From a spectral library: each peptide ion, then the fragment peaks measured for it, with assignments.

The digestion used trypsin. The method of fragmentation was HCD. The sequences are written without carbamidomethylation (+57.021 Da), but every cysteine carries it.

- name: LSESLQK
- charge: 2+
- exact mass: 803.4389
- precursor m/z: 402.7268
MZ  relative abundance  Annotation
120.081  0.03
125.107  0.03
126.922  0.02
126.930  0.02
126.939  0.02
128.107  0.02
129.102  0.18  y1-H2O
130.086  0.03  y1-NH3
136.076  0.02
147.113  0.14  y1
155.118  0.11
173.128  0.33  a2
175.119  0.06
185.164  0.32
187.144  0.03
198.419  0.06
201.123  0.22  b2
213.159  0.08
217.082  0.02  internal-SE
240.135  0.02
242.150  0.08  internal-LQ
257.161  0.08  y2-H2O
258.144  0.13  y2-NH3
262.150  0.03
275.170  0.11  y2
286.103  0.02  internal-SES-H2O
304.113  0.16  internal-SES
328.669  0.02
330.166  0.07  b3
347.190  0.02
357.176  0.02
376.183  0.03
377.183  0.03
388.255  0.17  y3
389.204  0.02  a4
417.195  0.10  b4
458.224  0.02  internal-ESLQ
477.230  0.08
478.233  0.10
503.282  0.15
590.317  0.13
591.315  0.35
604.329  0.48  y5
638.314  0.14
655.337  0.08
656.328  0.03
673.351  0.07  y6-H2O
690.388  0.13
691.361  1.00  y6
701.344  0.03
Confidence: very strong, 98%

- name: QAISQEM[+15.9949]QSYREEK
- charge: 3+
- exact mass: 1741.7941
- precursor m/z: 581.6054
MZ  relative abundance  Annotation
129.102  1.00  y1-H2O
130.086  0.15  y1-NH3
133.043  0.17
136.076  0.17  immonium Y
147.113  0.31  y1
154.098  0.10
155.082  0.15
157.134  0.08
172.109  0.12  a2
173.129  0.10  internal-IS-CO
175.119  0.17
182.092  0.18  b2-H2O
183.077  0.09  b2-NH3
190.054  0.09
199.072  0.07
200.104  0.12  b2
201.124  0.09  internal-IS
215.139  0.09
216.098  0.16  internal-SQ
258.146  0.11  y2-H2O
268.166  0.10
276.154  0.16  y2
277.092  0.08
388.201  0.08
511.754  0.10
517.273  0.19
525.271  0.08
543.752  0.16  y8^2+
548.599  0.10
549.269  0.16
554.268  0.55
563.781  0.09
572.307  0.19
572.802  0.18
575.603  0.62  precursor-H2O^3+
608.269  0.20  y9^2+
631.792  0.07
639.314  0.13  b6-H2O
663.784  0.15  y10-NH3^2+
672.306  0.10  y10^2+
679.324  0.08
683.813  0.32  y11-CH4SO^2+
689.300  0.10
706.813  0.07  y11-H2O^2+
715.813  0.77  y11^2+
724.361  0.11  y5
725.338  0.11
740.357  0.20  y12-CH4SO^2+
741.448  0.15
758.374  0.10
772.355  0.26  y12^2+
772.872  0.09
786.364  0.11
811.394  0.18  y6
842.482  0.09
843.453  0.08
886.448  0.13
904.424  0.08
921.446  0.13  y7-H2O
922.430  0.08  y7-NH3
933.488  0.09
935.492  0.08
939.456  0.14  y7
1001.439  0.08  b9-H2O
Confidence: very strong, 99%